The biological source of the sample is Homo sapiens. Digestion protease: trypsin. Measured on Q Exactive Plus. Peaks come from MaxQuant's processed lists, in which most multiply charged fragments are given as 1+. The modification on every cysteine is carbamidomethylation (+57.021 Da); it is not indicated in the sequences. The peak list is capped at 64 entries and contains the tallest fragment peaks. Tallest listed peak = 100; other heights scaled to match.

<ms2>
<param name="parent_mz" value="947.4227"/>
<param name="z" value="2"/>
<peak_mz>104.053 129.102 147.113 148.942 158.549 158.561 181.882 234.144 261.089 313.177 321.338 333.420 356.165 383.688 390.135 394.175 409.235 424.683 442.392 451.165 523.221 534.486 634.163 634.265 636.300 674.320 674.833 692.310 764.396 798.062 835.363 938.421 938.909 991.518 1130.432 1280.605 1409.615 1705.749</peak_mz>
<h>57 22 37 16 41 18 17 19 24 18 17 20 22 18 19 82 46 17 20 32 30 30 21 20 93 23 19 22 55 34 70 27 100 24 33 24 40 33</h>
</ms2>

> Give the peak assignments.
938.91 is precursor-NH3++ | 636.30 is y5 | 394.18 is y3 | 835.36 is y13++ | 104.05 is imm M | 764.40 is y6 | 1409.62 is y11 | 147.11 is y1 | 1130.43 is b9 | 523.22 is y4 | 938.42 is precursor-H2O++ | 1280.61 is y10 | 261.09 is internal-ME | 991.52 is y8 | 129.10 is y1-H2O | 356.17 is b3 | 390.14 is internal-MEE | 234.14 is y2

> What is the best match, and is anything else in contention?
(-17.03)-QIMEECENLKLECSK
Reliability: confident
Lower-ranked matches: none found

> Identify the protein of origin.
Thyroid receptor-interacting protein 11 (TRIP11, Q15643), residues 345 to 359.

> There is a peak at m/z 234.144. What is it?
At m/z 234.144: y2, corresponding to the last 2 residues (SK), charge 1+.

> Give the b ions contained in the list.
b3 and b9.